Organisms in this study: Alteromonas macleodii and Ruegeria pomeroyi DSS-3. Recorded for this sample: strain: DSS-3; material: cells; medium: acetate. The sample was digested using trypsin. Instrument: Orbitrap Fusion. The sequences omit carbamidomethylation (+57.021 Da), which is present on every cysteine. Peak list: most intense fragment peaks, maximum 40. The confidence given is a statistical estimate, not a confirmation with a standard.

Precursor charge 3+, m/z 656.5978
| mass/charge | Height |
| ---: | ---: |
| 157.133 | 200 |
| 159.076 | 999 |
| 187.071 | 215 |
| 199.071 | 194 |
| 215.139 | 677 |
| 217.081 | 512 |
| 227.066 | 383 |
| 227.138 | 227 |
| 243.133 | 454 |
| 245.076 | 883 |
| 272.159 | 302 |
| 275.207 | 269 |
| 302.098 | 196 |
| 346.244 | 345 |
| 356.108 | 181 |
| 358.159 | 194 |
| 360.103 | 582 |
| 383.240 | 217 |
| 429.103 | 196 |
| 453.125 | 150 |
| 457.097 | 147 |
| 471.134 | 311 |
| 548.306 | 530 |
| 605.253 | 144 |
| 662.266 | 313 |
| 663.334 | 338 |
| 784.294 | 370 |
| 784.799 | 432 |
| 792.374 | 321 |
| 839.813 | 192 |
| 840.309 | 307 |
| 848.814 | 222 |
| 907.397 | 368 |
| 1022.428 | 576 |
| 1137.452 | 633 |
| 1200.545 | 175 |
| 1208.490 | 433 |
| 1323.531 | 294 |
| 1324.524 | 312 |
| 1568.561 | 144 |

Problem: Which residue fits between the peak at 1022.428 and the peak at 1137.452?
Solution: The match is aspartate (D): gap 115.024, residue mass 115.027.

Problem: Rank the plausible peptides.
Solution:
  SALEDEDADDDEDSDAKK, near certain

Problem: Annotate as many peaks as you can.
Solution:
| m/z | ion |
|---|---|
| 275.207 | y2 |
| 346.244 | y3 |
| 548.306 | y5 |
| 663.334 | y6 |
| 792.374 | y7 |
| 907.397 | y8 |
| 1022.428 | y9 |
| 1137.452 | y10 |
| 1208.490 | y11 |
| 1323.531 | y12 |
| 662.266 | y12++ |
| 784.294 | y14++ |
| 848.814 | y15++ |
| 159.076 | b2 |
| 272.159 | b3 |
| 839.813 | y15-H2O++ |
| 840.309 | y15-NH3++ |
| 187.071 | internal-DA |
| 215.139 | internal-LE-CO |
| 217.081 | internal-ED-CO |
| 227.066 | internal-ED-H2O |
| 243.133 | internal-LE |
| 245.076 | internal-ED |
| 302.098 | internal-DAD |
| 358.159 | internal-LED |
| 360.103 | internal-DED |
| 784.799 | y14++ 13C |
| 1324.524 | y12 13C |